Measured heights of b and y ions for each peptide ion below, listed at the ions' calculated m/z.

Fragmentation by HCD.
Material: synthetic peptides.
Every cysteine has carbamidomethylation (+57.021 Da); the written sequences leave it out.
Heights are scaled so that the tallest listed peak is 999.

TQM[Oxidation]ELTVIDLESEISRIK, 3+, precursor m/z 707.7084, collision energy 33
pic 147.1128 / 310 [y1], pic 230.1135 / 729 [b2]
pic 260.1969 / 120 [y2], pic 377.1489 / 40 [b3]
pic 416.2980 / 70 [y3], pic 416.7480 / 120 [y7++]
pic 481.2693 / 60 [y8++], pic 503.3300 / 350 [y4]
pic 506.1915 / 100 [b4], pic 537.8113 / 100 [y9++]
pic 595.3248 / 160 [y10++], pic 616.4141 / 420 [y5]
pic 619.2756 / 60 [b5], pic 651.8668 / 230 [y11++]
pic 701.4010 / 230 [y12++], pic 720.3232 / 130 [b6]
pic 745.4567 / 340 [y6], pic 751.9249 / 290 [y13++]
pic 808.4669 / 270 [y14++], pic 819.3917 / 80 [b7]
pic 832.4887 / 999 [y7], pic 872.9882 / 180 [y15++]
pic 931.4642 / 50 [b16++], pic 946.5059 / 360 [y16++]
pic 961.5313 / 729 [y8], pic 1010.5352 / 50 [y17++]
pic 1047.5027 / 70 [b9], pic 1074.6154 / 380 [y9]
pic 1189.6423 / 699 [y10], pic 1302.7263 / 559 [y11]
pic 1401.7948 / 190 [y12], pic 1502.8424 / 170 [y13]

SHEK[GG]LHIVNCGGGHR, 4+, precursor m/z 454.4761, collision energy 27
pic 156.5926 / 90 [y2++], pic 175.1190 / 190 [y1]
pic 185.1033 / 70 [y3++], pic 213.6140 / 170 [y4++]
pic 225.0982 / 420 [b2], pic 242.1248 / 100 [y5++]
pic 312.1779 / 140 [y2], pic 322.1401 / 200 [y6++]
pic 369.1993 / 350 [y3], pic 379.1616 / 70 [y7++]
pic 391.5439 / 60 [b9+++], pic 426.2208 / 999 [y4]
pic 480.2565 / 330 [b7++], pic 483.2422 / 789 [y5]
pic 529.7907 / 320 [b8++], pic 530.9354 / 160 [y13+++]
pic 586.8122 / 759 [b9++], pic 643.2729 / 90 [y6]
pic 757.3159 / 90 [y7], pic 846.4217 / 70 [b6]

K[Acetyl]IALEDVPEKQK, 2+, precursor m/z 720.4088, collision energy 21
pic 147.1128 / 100 [y1], pic 284.1969 / 529 [b2]
pic 355.2340 / 320 [b3], pic 403.2664 / 60 [y3]
pic 468.3181 / 200 [b4], pic 578.8140 / 240 [y10++]
pic 597.3607 / 230 [b5], pic 629.3617 / 749 [y5]
pic 712.3876 / 380 [b6], pic 728.4301 / 460 [y6]
pic 811.4560 / 320 [b7], pic 843.4570 / 370 [y7]
pic 972.4996 / 509 [y8], pic 1085.5837 / 360 [y9]
pic 1156.6208 / 999 [y10], pic 1293.7048 / 50 [b11]

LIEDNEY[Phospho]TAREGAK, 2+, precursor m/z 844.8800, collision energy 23
pic 147.1128 / 80 [y1], pic 227.1754 / 180 [b2]
pic 275.1714 / 80 [y3], pic 404.2140 / 60 [y4]
pic 585.2878 / 80 [b5], pic 609.7612 / 360 [y10++]
pic 667.2747 / 300 [y11++], pic 731.7960 / 999 [y12++]
pic 732.3999 / 70 [y7], pic 788.3380 / 300 [y13++]
pic 1218.5150 / 170 [y10], pic 1285.5460 / 70 [b10]
pic 1414.5886 / 70 [b11], pic 1462.5846 / 70 [y12]

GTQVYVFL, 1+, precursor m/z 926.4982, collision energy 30
pic 159.0764 / 50 [b2], pic 279.1703 / 350 [y2]
pic 287.1350 / 939 [b3], pic 386.2034 / 999 [b4]
pic 549.2667 / 480 [b5], pic 648.3351 / 200 [b6]
pic 795.4036 / 50 [b7]

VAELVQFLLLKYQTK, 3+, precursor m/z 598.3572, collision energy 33
pic 147.1128 / 120 [y1], pic 171.1128 / 999 [b2]
pic 248.1605 / 210 [y2], pic 300.1554 / 350 [b3]
pic 334.1923 / 20 [y5++], pic 376.2191 / 110 [y3]
pic 390.7343 / 20 [y6++], pic 413.2395 / 180 [b4]
pic 447.2764 / 60 [y7++], pic 503.8184 / 70 [y8++]
pic 512.3079 / 20 [b5], pic 539.2824 / 390 [y4]
pic 577.3526 / 220 [y9++], pic 640.3665 / 20 [b6]
pic 641.3819 / 450 [y10++], pic 667.3774 / 440 [y5]
pic 690.9161 / 619 [y11++], pic 747.4581 / 440 [y12++]
pic 773.4556 / 10 [b13++], pic 780.4614 / 490 [y6]
pic 787.4349 / 20 [b7], pic 811.9794 / 539 [y13++]
pic 847.4980 / 509 [y14++], pic 893.5455 / 519 [y7]
pic 1006.6295 / 390 [y8], pic 1153.6980 / 470 [y9]
pic 1281.7566 / 250 [y10], pic 1380.8250 / 60 [y11]

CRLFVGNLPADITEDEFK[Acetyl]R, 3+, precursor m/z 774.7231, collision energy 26
pic 175.1190 / 100 [y1], pic 424.2158 / 230 [b7++]
pic 480.7578 / 210 [b8++], pic 492.2929 / 60 [y3]
pic 621.3355 / 60 [y4], pic 622.3162 / 70 [b11++]
pic 681.8304 / 759 [y11++], pic 729.3821 / 70 [b13++]
pic 733.3814 / 80 [b6], pic 736.3624 / 350 [y5]
pic 738.3724 / 90 [y12++], pic 847.4243 / 629 [b7]
pic 865.4050 / 380 [y6], pic 960.5084 / 999 [b8]
pic 966.4527 / 739 [y7], pic 1079.5367 / 80 [y8]
pic 1194.5637 / 300 [y9], pic 1243.6252 / 160 [b11]
pic 1265.6008 / 70 [y10], pic 1362.6536 / 500 [y11]

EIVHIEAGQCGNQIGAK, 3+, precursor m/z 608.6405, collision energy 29
pic 147.1128 / 150 [y1], pic 218.1499 / 100 [y2]
pic 243.1339 / 40 [b2], pic 275.1714 / 460 [y3]
pic 388.2554 / 240 [y4], pic 424.2082 / 360 [y8++]
pic 489.2562 / 60 [b9++], pic 516.3140 / 50 [y5]
pic 592.3453 / 150 [b5], pic 630.3569 / 180 [y6]
pic 654.8037 / 40 [b12++], pic 687.3784 / 999 [y7]
pic 718.8330 / 60 [b13++], pic 721.3879 / 220 [b6]
pic 791.3937 / 50 [y15++], pic 792.4250 / 300 [b7]
pic 847.4091 / 979 [y8], pic 849.4465 / 330 [b8]
pic 977.5051 / 360 [b9], pic 1103.5262 / 40 [y11]

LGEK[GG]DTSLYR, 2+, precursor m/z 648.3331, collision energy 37
pic 171.1128 / 110 [b2], pic 175.1190 / 240 [y1]
pic 300.1554 / 30 [b3], pic 338.1823 / 150 [y2]
pic 423.2036 / 20 [b7++], pic 451.2664 / 120 [y3]
pic 498.7591 / 70 [y7++], pic 538.2984 / 260 [y4]
pic 542.2933 / 30 [b4], pic 563.2804 / 40 [y8++]
pic 591.7911 / 60 [y9++], pic 639.3461 / 649 [y5]
pic 754.3730 / 999 [y6], pic 845.4000 / 20 [b7]
pic 996.5109 / 260 [y7], pic 1125.5535 / 130 [y8]
pic 1182.5750 / 230 [y9]

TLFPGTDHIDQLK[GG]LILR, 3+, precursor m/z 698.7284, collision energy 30
pic 175.1190 / 40 [y1], pic 215.1390 / 450 [b2]
pic 288.2030 / 40 [y2], pic 362.2074 / 60 [b3]
pic 401.2871 / 40 [y3], pic 514.3712 / 60 [y4]
pic 681.9144 / 60 [y10++], pic 756.5090 / 60 [y5]
pic 789.9517 / 30 [y12++], pic 818.4625 / 170 [y13++]
pic 866.9888 / 999 [y14++], pic 869.5931 / 30 [y6]
pic 940.5231 / 370 [y15++], pic 997.6517 / 40 [y7]
pic 1112.6786 / 60 [y8], pic 1225.7627 / 30 [y9]
pic 1362.8217 / 20 [y10]